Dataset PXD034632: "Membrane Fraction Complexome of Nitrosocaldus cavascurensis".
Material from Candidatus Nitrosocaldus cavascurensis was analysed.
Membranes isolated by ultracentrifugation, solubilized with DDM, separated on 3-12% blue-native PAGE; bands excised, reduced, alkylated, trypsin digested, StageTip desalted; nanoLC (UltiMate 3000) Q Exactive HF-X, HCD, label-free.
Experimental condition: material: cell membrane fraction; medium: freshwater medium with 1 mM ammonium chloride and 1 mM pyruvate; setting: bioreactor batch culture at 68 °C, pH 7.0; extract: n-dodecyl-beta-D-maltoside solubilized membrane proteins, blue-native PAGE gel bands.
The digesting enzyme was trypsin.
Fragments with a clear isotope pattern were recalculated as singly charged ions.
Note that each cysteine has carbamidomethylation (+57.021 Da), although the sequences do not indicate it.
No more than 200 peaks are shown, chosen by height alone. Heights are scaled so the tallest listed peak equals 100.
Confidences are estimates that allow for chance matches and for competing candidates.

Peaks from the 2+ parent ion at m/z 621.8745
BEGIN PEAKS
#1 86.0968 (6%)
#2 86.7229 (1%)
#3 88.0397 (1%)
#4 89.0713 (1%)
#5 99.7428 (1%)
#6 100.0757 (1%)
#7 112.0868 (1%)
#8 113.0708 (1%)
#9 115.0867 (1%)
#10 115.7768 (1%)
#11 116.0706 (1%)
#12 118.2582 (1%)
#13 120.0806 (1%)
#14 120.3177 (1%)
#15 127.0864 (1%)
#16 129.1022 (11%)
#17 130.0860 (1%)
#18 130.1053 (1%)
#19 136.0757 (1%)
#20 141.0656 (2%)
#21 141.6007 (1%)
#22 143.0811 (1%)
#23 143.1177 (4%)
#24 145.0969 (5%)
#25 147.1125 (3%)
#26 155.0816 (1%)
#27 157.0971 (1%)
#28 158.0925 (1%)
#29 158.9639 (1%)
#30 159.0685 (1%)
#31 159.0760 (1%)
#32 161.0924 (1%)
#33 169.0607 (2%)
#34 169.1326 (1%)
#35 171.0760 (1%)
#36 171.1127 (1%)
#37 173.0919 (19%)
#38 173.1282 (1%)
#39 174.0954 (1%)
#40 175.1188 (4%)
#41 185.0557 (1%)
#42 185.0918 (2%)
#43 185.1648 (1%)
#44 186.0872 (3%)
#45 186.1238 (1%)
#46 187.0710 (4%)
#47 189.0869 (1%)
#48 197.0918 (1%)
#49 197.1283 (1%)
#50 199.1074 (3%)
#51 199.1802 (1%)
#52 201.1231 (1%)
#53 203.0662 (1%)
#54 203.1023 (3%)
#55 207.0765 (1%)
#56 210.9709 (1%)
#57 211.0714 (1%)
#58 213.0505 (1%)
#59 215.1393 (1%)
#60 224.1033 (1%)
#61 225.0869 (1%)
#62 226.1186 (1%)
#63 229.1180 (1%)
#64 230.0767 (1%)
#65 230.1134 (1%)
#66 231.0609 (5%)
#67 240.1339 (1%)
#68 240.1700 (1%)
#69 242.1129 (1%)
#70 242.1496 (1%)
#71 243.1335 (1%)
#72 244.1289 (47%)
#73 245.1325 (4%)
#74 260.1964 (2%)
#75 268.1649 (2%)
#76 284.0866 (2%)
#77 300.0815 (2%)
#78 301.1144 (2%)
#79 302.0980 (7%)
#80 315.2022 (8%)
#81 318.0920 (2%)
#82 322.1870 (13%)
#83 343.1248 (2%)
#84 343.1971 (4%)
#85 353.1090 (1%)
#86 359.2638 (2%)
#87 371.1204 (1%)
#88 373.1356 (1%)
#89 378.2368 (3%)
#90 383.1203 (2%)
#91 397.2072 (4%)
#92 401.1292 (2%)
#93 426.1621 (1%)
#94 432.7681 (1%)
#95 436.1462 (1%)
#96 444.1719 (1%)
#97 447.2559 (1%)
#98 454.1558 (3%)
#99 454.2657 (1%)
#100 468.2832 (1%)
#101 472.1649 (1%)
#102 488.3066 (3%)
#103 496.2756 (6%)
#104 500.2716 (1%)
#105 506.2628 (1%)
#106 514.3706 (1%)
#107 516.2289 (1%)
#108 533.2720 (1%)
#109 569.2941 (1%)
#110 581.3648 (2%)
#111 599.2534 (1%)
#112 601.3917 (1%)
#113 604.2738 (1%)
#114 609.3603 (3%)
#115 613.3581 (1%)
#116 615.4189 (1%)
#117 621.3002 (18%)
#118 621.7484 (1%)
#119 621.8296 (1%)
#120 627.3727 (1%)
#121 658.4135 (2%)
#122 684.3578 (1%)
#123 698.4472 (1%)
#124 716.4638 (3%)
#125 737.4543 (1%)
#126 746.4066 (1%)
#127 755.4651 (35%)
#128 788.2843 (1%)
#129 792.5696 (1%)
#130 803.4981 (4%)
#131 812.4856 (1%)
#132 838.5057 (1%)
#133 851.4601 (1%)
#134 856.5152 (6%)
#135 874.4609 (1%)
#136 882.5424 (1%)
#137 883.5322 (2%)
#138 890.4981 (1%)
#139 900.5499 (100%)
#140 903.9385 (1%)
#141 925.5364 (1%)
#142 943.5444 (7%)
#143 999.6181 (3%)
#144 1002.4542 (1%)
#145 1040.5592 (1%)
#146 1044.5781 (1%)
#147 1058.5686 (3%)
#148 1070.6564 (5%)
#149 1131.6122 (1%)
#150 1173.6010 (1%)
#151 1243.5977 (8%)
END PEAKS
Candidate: TAAVPSTTILLR - 99%
Modified residues: none
Elemental formula: C55H99N15O17
Theoretical neutral mass: 1241.7343 Da
Error: +0.1 ppm
Intensity explained: 52%
Bond coverage: 8 of 11
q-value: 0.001
Protein: Putative adhesin (NCAV_1344, A0A2K5AS86)
Protein positions: 463-474
Species: Candidatus Nitrosocaldus
Cleavage: one end was not made by the enzyme
Order taken from the database: T1-A2
Assigned peaks:
  86.0968 L/I immonium
  112.0868 R-NH3 immonium
  115.0867 int(AA-CO)
  143.0811 int(AA)
  143.1177 int(AV-CO)
  145.0969 a2
  155.0816 b2-H2O
  157.0971 int(PS-CO)
  158.0925 y1-NH3
  161.0924 int(ST-CO)
  169.1326 int(VP-CO)
  171.0760 int(ST-H2O)
  171.1127 int(AV)
  173.0919 b2
  174.0954 b2 isotope
  175.1188 y1
  185.0918 int(PS)
  189.0869 int(ST)
  197.1283 int(VP)
  203.1023 int(TT)
  215.1393 int(TI)
  226.1186 b3-H2O
  242.1496 int(AAV)
  244.1289 b3
  245.1325 b3 isotope
  268.1649 int(AVP)
  315.2022 a4
  343.1971 b4
  500.2716 int(PSTTI)
  514.3706 y4
  613.3581 parent-NH3(2+)
  615.4189 y5
  716.4638 y6
  803.4981 y7
  882.5424 y8-H2O
  883.5322 y8-NH3
  900.5499 y8
  999.6181 y9
  1070.6564 y10